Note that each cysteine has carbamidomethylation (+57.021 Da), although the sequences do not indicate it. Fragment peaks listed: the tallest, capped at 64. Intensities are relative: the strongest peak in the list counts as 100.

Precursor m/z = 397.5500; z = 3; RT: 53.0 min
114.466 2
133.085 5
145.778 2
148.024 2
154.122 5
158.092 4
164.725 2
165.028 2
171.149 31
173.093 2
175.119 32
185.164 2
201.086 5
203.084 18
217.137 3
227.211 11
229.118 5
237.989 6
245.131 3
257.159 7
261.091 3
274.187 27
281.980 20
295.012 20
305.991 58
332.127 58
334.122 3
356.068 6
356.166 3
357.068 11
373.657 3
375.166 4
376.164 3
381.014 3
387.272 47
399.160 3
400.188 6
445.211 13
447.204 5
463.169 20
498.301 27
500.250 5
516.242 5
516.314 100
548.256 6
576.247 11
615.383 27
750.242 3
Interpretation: MAEMLVELVR (prob. 0.90)
Modified residues: none | Theoretical neutral mass: 1189.6199 Da | Mass error: +6.9 ppm | Share of listed intensity explained: 64% | Protein match: MORF4 family-associated protein 1 (MRFAP1, Q9Y605) | Residues: 110-119
Explained peaks:
516.31  y4
332.13  b3
387.27  y3
175.12  y1
498.30  y4-18
274.19  y2
615.38  y5
463.17  b4
203.08  b2
445.21  internal AEML
576.25  b5
257.16  y2-17
548.26  a5
201.09  internal AE
229.12  internal VE
158.09  y1-17
245.13  internal ML
261.09  internal EM
217.14  internal ML-28
173.09  internal AE-28

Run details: The analysed material came from Homo sapiens. The peptides come from proteins digested with trypsin. Frag. method: HCD.